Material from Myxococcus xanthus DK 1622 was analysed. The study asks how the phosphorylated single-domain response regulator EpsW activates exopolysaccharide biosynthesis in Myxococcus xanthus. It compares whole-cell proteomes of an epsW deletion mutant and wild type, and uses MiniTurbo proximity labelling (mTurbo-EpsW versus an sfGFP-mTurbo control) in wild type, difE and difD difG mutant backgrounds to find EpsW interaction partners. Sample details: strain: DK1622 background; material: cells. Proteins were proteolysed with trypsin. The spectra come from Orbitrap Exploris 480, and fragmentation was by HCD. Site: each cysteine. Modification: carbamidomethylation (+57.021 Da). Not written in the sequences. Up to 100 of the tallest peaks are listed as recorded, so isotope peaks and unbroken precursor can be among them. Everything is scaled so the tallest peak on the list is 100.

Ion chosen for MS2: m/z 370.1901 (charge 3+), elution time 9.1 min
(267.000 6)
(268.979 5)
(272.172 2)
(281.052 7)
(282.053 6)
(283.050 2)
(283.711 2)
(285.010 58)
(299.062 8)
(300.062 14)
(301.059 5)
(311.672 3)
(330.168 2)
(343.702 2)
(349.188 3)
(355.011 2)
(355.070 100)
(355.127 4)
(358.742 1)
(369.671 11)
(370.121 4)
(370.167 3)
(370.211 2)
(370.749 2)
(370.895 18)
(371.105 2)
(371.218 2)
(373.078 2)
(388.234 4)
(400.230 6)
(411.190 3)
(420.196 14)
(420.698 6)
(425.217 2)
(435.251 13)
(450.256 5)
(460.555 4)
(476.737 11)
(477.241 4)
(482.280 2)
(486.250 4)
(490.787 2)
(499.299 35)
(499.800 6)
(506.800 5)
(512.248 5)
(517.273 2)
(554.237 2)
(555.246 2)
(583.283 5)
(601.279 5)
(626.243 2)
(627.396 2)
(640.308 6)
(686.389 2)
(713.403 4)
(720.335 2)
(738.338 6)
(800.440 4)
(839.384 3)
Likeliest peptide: GVITHDHMAK (prob. 90%)
PTMs: none
Molecular formula: C47H77N15O14S
Explained intensity: 13%
Cleavages seen: 6 of 9
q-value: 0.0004
Protein: Adenosylhomocysteinase (ahcY, Q1CY84)
Taxon: Myxococcus xanthus
Measured neutral mass: 1107.548 Da
Residues the ladder does not order: G1-V2, M8-K10
Fragment ions: 349.188: y3, 411.190: y7-H2O 2+, 420.196: y7 2+, 420.698: y7 2+ iso1, 476.737: y8 2+, 477.241: y8 2+ iso1, 486.250: y4, 517.273: y9-H2O 2+, 601.279: y5, 738.338: y6, 839.384: y7